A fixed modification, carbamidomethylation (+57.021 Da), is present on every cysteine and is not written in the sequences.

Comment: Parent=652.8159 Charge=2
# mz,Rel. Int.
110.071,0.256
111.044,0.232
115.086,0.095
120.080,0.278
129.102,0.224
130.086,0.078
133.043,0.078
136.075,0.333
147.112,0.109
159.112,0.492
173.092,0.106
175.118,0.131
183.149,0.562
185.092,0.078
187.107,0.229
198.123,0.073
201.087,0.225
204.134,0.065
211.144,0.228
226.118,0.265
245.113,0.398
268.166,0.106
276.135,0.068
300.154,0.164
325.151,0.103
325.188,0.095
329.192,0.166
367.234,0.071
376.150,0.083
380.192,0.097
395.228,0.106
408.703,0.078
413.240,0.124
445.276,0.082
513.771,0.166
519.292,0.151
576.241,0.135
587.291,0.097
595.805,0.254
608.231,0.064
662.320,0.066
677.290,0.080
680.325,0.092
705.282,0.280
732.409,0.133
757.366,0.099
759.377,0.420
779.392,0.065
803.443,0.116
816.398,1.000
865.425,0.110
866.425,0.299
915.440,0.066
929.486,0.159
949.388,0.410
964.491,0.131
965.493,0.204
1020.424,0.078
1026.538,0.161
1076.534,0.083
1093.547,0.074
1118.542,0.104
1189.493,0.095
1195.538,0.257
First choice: YDPIGPGFEPGR
Probability correct: 0.99
Monoisotopic mass: 1303.6197 Da; Bond coverage: 7 of 11
What each peak is: 120.080 [imm(F)] | 136.075 [imm(Y)] | 175.118 [y1] | 268.166 [internal-PIG] | 325.188 [internal-IGPG] | 329.192 [y3] | 376.150 [b3] | 380.192 [y7 2+] | 408.703 [y8 2+] | 513.771 [y10 2+] | 587.291 [y5-H2O] | 662.320 [y6] | 759.377 [y7] | 816.398 [y8] | 929.486 [y9] | 1026.538 [y10]

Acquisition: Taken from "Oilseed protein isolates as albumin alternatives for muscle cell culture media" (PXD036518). Proteins were digested with trypsin. Instrument and fragmentation method: Orbitrap Exploris 480, HCD.